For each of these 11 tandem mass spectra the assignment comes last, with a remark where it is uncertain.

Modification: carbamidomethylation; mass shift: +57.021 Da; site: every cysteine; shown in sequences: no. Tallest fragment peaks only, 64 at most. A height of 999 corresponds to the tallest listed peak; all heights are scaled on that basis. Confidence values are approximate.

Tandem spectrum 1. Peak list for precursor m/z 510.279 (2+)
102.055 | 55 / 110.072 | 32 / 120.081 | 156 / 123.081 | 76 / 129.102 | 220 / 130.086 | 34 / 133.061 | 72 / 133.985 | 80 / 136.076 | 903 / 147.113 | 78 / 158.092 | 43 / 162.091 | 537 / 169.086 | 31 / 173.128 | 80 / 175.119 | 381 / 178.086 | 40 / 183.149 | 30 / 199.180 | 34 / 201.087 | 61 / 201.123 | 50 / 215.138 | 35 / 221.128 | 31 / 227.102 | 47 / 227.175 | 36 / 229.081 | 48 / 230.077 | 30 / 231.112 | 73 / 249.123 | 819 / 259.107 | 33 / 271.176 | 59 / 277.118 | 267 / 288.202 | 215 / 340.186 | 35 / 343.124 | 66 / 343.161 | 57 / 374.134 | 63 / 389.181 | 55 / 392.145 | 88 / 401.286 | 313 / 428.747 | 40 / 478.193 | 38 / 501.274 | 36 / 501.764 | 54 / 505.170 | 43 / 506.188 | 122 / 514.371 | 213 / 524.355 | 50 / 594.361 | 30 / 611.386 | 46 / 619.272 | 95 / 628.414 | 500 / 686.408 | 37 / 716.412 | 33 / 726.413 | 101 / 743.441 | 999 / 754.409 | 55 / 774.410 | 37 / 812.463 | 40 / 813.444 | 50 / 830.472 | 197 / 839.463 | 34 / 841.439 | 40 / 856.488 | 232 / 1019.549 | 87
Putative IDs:
- [+26.0157]-YSDNLILR: 90%
Backbone bonds with an ion: 7 of 7; Source protein: Large ribosomal subunit protein uL2cz/uL2cy (rpl2-A, Q3C1N6)
Matched peaks:
mz,ion
175.119,y(1)
288.202,y(2)
401.286,y(3)
514.371,y(4)
628.414,y(5)
743.441,y(6)
830.472,y(7)
277.118,b(2)
392.145,b(3)
506.188,b(4)
619.272,b(5)
158.092,y(1)-NH3
271.176,y(2)-NH3
611.386,y(5)-NH3
726.413,y(6)-NH3
812.463,y(7)-H2O
813.444,y(7)-NH3
259.107,b(2)-H2O
374.134,b(3)-H2O
162.091,a(1)
249.123,a(2)
478.193,a(4)
501.274,p-H2O²⁺
501.764,p-NH3²⁺
1019.549,p
199.180,internal LI-CO
227.175,internal LI
230.077,internal DN
343.161,internal DNL
136.076,immonium Y

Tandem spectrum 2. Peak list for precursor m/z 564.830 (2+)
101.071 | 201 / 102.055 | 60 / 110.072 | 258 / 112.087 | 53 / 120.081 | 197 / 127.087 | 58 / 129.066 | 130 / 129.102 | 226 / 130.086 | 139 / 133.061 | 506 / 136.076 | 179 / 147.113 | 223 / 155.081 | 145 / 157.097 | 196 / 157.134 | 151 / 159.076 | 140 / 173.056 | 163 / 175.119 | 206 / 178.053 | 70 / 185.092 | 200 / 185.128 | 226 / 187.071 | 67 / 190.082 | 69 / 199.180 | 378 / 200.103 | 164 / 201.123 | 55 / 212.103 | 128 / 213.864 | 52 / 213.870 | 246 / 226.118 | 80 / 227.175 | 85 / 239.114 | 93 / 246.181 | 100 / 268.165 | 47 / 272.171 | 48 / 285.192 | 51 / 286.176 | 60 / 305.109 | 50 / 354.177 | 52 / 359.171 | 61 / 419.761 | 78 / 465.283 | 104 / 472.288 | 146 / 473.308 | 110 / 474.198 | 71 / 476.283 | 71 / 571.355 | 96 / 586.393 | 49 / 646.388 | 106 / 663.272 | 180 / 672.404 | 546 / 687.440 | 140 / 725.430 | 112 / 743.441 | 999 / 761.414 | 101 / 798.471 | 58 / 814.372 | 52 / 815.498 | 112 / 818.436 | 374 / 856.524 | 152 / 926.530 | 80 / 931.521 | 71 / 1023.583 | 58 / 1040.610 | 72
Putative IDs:
- SPQQTIGAVVK picked at isotope +1: 90%
Backbone bonds with an ion: 8 of 10
Matched peaks:
mz,ion
147.113,y(1)
246.181,y(2)
473.308,y(5)
586.393,y(6)
687.440,y(7)
815.498,y(8)
1040.610,y(10)
185.092,b(2)
129.102,y(1)-H2O
130.086,y(1)-NH3
798.471,y(8)-NH3
926.530,y(9)-NH3
1023.583,y(10)-NH3
157.097,a(2)
101.071,immonium Q

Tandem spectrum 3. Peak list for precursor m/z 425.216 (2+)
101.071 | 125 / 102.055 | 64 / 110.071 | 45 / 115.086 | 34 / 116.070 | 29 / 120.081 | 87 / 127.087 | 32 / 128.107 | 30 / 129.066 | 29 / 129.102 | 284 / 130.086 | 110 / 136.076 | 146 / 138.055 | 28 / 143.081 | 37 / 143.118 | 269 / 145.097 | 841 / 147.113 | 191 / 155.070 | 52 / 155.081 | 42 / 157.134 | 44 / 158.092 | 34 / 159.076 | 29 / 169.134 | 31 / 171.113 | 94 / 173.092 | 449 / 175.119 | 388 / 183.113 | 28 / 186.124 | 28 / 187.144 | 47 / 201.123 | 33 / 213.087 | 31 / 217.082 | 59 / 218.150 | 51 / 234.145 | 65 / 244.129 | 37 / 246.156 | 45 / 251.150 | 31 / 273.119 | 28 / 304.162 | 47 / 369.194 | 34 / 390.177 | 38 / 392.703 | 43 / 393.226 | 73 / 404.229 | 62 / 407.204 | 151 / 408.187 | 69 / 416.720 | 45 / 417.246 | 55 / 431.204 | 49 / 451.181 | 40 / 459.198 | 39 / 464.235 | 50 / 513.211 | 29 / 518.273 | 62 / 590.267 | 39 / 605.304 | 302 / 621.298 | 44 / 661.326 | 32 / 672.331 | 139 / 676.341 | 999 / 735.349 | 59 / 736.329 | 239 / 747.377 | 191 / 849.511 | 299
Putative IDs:
- TAASNWAK picked at isotope +1: 90%
Backbone bonds with an ion: 7 of 7
Matched peaks:
mz,ion
147.113,y(1)
218.150,y(2)
404.229,y(3)
518.273,y(4)
605.304,y(5)
676.341,y(6)
747.377,y(7)
173.092,b(2)
244.129,b(3)
129.102,y(1)-H2O
130.086,y(1)-NH3
201.123,y(2)-NH3
155.081,b(2)-H2O
145.097,a(2)
115.086,internal AA-CO
143.081,internal AA
159.076,internal AS
273.119,internal ASN
459.198,internal ASNW

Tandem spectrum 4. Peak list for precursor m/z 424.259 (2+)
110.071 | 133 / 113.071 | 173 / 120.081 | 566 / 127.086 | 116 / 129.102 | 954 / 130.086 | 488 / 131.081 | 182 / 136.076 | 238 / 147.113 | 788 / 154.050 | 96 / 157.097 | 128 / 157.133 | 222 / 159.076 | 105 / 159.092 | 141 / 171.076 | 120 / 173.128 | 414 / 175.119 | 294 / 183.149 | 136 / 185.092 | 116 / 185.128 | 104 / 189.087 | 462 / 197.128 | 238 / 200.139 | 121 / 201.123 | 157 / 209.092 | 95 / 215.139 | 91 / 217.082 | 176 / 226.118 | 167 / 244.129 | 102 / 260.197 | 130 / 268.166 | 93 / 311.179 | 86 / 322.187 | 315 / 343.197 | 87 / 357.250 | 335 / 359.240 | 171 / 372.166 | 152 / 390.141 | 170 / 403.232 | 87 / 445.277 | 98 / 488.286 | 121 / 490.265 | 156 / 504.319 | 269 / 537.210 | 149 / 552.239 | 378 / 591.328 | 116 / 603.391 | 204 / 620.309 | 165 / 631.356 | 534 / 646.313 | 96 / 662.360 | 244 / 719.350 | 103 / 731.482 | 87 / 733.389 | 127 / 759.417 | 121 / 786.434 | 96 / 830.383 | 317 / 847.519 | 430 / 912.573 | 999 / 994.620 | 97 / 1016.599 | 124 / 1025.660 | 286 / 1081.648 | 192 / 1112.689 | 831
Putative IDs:
- DKVFPLK picked at isotope +1: 99%
Backbone bonds with an ion: 6 of 6
Matched peaks:
mz,ion
147.113,y(1)
260.197,y(2)
357.250,y(3)
504.319,y(4)
603.391,y(5)
731.482,y(6)
244.129,b(2)
343.197,b(3)
490.265,b(4)
129.102,y(1)-H2O
130.086,y(1)-NH3
226.118,b(2)-H2O
120.081,immonium F

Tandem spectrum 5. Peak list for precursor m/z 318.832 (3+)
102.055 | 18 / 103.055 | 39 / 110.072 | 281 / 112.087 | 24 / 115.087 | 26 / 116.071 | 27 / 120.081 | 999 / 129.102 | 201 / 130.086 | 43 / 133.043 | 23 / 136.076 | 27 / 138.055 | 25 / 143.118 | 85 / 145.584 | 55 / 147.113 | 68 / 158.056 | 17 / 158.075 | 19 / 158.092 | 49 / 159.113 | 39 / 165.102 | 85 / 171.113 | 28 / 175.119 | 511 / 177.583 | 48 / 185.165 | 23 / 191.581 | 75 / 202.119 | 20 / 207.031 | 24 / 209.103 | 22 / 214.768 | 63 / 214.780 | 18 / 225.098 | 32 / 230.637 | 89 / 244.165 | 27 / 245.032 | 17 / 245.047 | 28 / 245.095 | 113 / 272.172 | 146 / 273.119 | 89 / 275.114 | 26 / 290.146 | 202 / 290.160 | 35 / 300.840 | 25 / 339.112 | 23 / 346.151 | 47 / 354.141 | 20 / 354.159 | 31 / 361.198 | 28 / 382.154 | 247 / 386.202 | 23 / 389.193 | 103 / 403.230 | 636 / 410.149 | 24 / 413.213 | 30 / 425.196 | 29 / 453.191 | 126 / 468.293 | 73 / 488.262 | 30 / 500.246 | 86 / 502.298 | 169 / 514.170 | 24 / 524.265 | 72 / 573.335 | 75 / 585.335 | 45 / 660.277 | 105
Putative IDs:
- [+42.0106]-AMHAVIDR: 85%
- something unlisted: 15%
Backbone bonds with an ion: 6 of 7; Source protein: Ribulose bisphosphate carboxylase large chain (rbcL, Q3C1J4)
Matched peaks:
mz,ion
175.119,y(1)
290.146,y(2)
403.230,y(3)
202.119,y(3)²⁺
502.298,y(4)
573.335,y(5)
245.095,b(2)
382.154,b(3)
191.581,b(3)²⁺
453.191,b(4)
158.092,y(1)-NH3
273.119,y(2)-NH3
386.202,y(3)-NH3
354.159,a(3)
425.196,a(4)
143.118,internal AV-CO
171.113,internal AV
209.103,internal HA
110.072,immonium H
112.087,immonium R-NH3

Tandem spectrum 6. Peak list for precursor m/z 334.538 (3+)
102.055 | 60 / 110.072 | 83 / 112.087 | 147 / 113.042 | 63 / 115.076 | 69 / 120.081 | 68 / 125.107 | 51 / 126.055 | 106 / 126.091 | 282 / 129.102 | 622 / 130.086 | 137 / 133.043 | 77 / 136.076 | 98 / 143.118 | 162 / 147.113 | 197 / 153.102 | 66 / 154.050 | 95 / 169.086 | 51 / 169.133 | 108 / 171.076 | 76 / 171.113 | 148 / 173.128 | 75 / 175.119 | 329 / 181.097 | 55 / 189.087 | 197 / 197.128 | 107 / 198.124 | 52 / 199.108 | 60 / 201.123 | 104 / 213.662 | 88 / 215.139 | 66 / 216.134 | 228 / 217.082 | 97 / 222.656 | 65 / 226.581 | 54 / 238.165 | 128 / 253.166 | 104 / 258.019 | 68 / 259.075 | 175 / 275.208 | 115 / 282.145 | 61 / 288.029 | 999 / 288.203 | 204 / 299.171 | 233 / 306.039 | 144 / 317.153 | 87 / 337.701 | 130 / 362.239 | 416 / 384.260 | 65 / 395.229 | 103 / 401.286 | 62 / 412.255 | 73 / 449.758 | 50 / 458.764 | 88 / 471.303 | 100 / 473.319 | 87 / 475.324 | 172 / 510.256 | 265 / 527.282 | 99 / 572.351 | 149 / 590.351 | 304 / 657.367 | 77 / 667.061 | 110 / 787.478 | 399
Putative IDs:
- [+42.0106]-KAGIDLSKK: 90%
Backbone bonds with an ion: 7 of 8
Matched peaks:
mz,ion
147.113,y(1)
275.208,y(2)
362.239,y(3)
475.324,y(4)
238.165,y(4)²⁺
590.351,y(5)
171.113,b(1)
299.171,b(3)
412.255,b(4)
527.282,b(5)
129.102,y(1)-H2O
130.086,y(1)-NH3
282.145,b(3)-NH3
395.229,b(4)-NH3
510.256,b(5)-NH3
143.118,a(1)
384.260,a(4)

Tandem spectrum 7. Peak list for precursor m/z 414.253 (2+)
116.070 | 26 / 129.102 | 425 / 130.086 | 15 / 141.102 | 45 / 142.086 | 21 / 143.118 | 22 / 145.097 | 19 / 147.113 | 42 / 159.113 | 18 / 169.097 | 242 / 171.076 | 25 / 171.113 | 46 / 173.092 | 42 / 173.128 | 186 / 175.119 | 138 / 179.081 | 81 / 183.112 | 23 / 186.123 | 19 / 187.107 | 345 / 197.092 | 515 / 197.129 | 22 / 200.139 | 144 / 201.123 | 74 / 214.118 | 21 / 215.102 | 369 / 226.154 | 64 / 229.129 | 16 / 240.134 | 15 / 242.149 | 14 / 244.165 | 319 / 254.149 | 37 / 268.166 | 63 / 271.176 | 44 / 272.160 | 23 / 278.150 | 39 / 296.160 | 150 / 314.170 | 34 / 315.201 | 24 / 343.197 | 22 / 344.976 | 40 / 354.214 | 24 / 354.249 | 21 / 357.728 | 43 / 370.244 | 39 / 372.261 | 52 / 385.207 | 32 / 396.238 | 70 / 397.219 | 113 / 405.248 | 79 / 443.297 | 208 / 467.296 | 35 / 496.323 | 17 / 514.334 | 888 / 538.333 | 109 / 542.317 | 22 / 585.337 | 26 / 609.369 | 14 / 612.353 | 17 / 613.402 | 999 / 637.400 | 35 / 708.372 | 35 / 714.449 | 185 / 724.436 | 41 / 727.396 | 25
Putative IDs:
- [+42.0106]-TAVAAKPK: 85%
- something unlisted: 15%
Backbone bonds with an ion: 6 of 7; Source protein: Histone H1-like (LOC104247469, A0A1U7YSJ5)
Matched peaks:
mz,ion
147.113,y(1)
244.165,y(2)
372.261,y(3)
443.297,y(4)
514.334,y(5)
613.402,y(6)
215.102,b(2)
314.170,b(3)
385.207,b(4)
129.102,y(1)-H2O
130.086,y(1)-NH3
226.154,y(2)-H2O
354.249,y(3)-H2O
197.092,b(2)-H2O
296.160,b(3)-H2O
116.070,a(1)
187.107,a(2)
405.248,p-H2O²⁺
143.118,internal AV-CO
171.113,internal AV
200.139,internal AK
242.149,internal AVA
271.176,internal AAK
370.244,internal VAAK

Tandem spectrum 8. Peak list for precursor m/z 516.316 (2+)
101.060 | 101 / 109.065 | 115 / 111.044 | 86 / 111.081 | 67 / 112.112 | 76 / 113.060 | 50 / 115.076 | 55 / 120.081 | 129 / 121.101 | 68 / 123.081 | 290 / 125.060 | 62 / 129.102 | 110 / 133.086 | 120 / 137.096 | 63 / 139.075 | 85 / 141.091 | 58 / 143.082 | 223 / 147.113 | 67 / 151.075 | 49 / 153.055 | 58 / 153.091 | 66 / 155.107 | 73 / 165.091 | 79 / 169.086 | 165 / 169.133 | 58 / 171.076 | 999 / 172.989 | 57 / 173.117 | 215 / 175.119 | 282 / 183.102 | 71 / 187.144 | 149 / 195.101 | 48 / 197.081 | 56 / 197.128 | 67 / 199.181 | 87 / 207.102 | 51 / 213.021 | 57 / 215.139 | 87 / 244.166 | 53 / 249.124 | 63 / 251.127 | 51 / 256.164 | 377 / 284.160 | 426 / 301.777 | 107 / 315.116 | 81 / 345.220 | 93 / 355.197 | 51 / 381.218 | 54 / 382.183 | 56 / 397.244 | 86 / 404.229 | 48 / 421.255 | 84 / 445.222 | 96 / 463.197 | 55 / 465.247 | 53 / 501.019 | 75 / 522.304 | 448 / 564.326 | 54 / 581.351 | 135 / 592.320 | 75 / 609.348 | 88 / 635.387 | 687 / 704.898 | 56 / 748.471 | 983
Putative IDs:
- [+26.0157]-SGILLTFVR: 85%
- something unlisted: 15%
Backbone bonds with an ion: 6 of 8; Source protein: Small ribosomal subunit protein uS11c (rps11, Q3C1M2)
Matched peaks:
mz,ion
175.119,y(1)
421.255,y(3)
522.304,y(4)
635.387,y(5)
748.471,y(6)
171.076,b(2)
284.160,b(3)
397.244,b(4)
404.229,y(3)-NH3
143.082,a(2)
256.164,a(3)
187.144,internal LT-CO
197.128,internal LT-H2O
215.139,internal LT
249.124,internal TF
120.081,immonium F

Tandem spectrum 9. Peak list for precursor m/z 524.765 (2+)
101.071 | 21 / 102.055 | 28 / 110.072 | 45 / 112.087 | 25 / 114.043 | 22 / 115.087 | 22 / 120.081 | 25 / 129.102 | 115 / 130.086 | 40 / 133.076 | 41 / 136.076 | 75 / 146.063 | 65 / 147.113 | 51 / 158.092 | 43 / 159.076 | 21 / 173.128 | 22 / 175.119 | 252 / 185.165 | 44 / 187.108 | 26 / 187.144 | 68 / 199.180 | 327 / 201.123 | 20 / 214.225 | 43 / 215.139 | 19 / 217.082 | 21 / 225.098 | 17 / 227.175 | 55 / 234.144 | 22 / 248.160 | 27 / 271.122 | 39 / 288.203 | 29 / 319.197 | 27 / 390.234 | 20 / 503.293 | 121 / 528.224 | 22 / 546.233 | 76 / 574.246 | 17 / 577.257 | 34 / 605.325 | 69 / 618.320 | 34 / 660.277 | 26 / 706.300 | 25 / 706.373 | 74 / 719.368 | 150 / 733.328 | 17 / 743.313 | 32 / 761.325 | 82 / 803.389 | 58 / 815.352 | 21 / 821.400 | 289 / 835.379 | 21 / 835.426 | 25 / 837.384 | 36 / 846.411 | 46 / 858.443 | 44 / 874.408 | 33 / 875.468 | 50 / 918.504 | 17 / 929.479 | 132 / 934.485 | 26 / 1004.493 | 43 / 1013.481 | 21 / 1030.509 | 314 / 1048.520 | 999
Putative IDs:
- [+42.0106]-MRTDNTIR: 85%
- something unlisted: 15%
Backbone bonds with an ion: 7 of 7
Matched peaks:
mz,ion
175.119,y(1)
288.203,y(2)
503.293,y(4)
618.320,y(5)
719.368,y(6)
875.468,y(7)
546.233,b(4)
660.277,b(5)
761.325,b(6)
874.408,b(7)
158.092,y(1)-NH3
858.443,y(7)-NH3
528.224,b(4)-H2O
743.313,b(6)-H2O
146.063,a(1)
733.328,a(6)
846.411,a(7)
1048.520,p
112.087,immonium R-NH3

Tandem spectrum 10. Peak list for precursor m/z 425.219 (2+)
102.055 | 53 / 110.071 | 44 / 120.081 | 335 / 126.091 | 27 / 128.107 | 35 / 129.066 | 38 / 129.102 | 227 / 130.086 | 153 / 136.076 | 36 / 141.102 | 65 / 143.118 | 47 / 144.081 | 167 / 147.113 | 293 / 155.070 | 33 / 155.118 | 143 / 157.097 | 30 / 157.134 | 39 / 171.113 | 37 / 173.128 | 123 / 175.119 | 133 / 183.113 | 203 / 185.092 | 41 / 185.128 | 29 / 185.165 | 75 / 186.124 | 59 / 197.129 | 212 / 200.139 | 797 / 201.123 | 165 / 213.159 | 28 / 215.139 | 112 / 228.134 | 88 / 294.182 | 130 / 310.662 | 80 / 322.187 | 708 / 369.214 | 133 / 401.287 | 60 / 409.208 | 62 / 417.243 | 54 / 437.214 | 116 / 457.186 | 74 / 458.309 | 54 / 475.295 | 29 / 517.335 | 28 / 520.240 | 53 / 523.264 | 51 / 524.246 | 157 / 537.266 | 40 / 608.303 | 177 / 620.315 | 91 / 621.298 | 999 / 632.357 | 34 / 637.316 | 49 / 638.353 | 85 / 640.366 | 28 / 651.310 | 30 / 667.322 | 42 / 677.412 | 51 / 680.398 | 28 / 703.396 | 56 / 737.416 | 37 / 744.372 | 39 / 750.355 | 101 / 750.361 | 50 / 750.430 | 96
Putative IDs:
- [+26.0157]-VGCNVFK: 60%
- something unlisted: 40%
Matched peaks:
mz,ion
147.113,y(1)
294.182,y(2)
667.322,y(5)
126.091,b(1)
183.113,b(2)
457.186,b(4)
129.102,y(1)-H2O
130.086,y(1)-NH3
155.118,a(2)
120.081,immonium F

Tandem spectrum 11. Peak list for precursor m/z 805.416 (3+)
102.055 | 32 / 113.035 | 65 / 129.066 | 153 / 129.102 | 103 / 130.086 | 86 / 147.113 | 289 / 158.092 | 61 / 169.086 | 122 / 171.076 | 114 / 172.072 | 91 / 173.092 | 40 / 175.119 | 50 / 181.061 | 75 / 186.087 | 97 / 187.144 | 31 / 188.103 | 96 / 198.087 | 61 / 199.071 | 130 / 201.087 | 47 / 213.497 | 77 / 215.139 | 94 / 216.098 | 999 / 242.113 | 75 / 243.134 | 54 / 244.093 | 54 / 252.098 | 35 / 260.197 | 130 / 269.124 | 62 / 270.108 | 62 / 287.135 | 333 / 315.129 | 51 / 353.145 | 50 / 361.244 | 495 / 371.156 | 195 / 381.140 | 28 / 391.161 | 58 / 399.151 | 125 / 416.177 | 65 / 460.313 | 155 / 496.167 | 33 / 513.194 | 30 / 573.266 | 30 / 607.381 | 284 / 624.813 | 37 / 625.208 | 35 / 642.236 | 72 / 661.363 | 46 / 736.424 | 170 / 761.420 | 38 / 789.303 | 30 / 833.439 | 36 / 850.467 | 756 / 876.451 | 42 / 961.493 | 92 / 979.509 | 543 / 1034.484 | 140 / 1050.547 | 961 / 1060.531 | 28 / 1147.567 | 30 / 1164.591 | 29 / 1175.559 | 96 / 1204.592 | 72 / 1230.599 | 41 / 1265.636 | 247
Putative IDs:
- EILAQNKDPTVGIGNSDQASLSR picked at isotope +1: 70%
- something unlisted: 30%
Matched peaks:
mz,ion
175.119,y(1)
661.363,y(6)
1034.484,y(10)
1147.567,y(11)
1204.592,y(12)
243.134,b(2)
158.092,y(1)-NH3
102.055,a(1)
215.139,a(2)

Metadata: This sample is of Nicotiana benthamiana origin. Protease used: trypsin. Fragment peaks have been charge-reduced to 1+ wherever their charge could be determined.